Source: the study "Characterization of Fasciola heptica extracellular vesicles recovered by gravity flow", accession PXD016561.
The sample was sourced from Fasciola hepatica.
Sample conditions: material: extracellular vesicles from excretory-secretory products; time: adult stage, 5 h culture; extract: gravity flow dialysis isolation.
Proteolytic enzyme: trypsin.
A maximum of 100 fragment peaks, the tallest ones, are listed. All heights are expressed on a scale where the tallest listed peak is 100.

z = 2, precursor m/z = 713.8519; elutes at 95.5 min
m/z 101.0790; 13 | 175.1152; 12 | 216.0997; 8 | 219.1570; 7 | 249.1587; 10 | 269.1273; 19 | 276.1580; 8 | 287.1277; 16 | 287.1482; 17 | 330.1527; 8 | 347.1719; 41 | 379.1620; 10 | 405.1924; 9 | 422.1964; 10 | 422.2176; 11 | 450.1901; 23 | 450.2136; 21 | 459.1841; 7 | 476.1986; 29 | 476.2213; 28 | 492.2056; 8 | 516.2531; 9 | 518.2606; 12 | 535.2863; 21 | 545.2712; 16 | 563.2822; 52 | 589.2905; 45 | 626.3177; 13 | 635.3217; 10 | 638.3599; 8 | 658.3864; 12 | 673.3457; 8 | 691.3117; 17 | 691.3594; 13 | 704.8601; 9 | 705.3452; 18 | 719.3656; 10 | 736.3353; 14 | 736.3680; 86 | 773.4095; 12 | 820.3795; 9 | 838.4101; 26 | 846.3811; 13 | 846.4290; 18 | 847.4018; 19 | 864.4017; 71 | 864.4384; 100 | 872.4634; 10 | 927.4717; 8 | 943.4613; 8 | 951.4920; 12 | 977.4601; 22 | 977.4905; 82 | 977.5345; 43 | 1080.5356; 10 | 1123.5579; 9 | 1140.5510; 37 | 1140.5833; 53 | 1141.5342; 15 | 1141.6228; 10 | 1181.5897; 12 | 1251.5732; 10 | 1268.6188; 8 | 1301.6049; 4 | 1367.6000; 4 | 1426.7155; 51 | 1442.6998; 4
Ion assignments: y3 +GDR = 347.1719; y5 +IE = 589.2905; y6 +F = 736.3680; y8 +LQ = 977.4905; y9 +Y = 1140.5833; y10 +Q = 1268.6188; b4 = 450.1901; b5 +L = 563.2822; b7 +QF = 838.4101; b8 +I = 951.4920; b9 +E = 1080.5356; y4-NH3 = 459.1841; y7-NH3 = 847.4018; y9-NH3 = 1123.5579; b3-H2O = 269.1273; b5-H2O = 545.2712; a5 = 535.2863; precursor-H2O 2+ = 704.8601; precursor-NH3 2+ = 705.3452; internal SQY = 379.1620; internal QFIE = 518.2606
Possible sequences: {"ASQYLQFIEGDR": "99%"}
Modified residues: none | Chemical formula: C63H95N17O21 | Error: +0.3 ppm | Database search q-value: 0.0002 | Protein's organism: Fasciola hepatica